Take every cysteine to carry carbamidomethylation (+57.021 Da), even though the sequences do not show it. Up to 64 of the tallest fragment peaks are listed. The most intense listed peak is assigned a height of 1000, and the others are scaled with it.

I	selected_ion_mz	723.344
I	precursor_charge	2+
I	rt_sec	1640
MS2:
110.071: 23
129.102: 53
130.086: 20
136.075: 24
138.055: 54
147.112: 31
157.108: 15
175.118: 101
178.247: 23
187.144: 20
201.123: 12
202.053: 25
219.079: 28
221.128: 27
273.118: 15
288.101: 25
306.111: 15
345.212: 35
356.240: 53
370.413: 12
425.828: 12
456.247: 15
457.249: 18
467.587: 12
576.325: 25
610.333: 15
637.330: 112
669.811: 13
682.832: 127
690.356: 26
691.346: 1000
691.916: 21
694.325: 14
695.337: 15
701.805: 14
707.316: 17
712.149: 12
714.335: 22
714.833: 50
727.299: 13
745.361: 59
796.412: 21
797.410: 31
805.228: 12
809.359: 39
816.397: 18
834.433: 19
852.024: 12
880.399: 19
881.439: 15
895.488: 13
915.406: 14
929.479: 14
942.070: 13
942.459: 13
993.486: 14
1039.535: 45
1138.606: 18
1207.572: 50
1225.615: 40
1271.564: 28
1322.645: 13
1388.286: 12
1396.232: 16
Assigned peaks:
y1	175.118
y5	637.330
y7	915.406
b5	694.325
b6	809.359
b7	880.399
b8	993.486
b10	1271.564
y1-H2O	157.108
y2-NH3	273.118
b6-CH4SO	745.361
b7-CH4SO	816.397
b8-CH4SO	929.479
b10-CH4SO	1207.572
a3	356.240
precursor-CH4SO^2	691.346
precursor-H2O^2	714.335
precursor-NH3^2	714.833
imm Y	136.075
Rank 1: RQVM[Oxidation]YDAIYDR
Confidence in the match: 99%
Mods: oxidation on M4
Monoisotopic mass: 1444.6769 Da
Explained intensity: 61%
Bond coverage: 6 of 10
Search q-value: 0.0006
Precursor neutral mass: 1444.673 Da

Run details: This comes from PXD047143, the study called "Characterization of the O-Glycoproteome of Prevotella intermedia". Taxon: Prevotella intermedia ATCC 25611 = DSM 20706. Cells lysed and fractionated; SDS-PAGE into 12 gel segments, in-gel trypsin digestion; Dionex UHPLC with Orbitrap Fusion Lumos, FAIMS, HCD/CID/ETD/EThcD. Conditions of this sample: strain: ATCC 25611. Digestion protease: trypsin. MS/MS acquired on Orbitrap Fusion Lumos.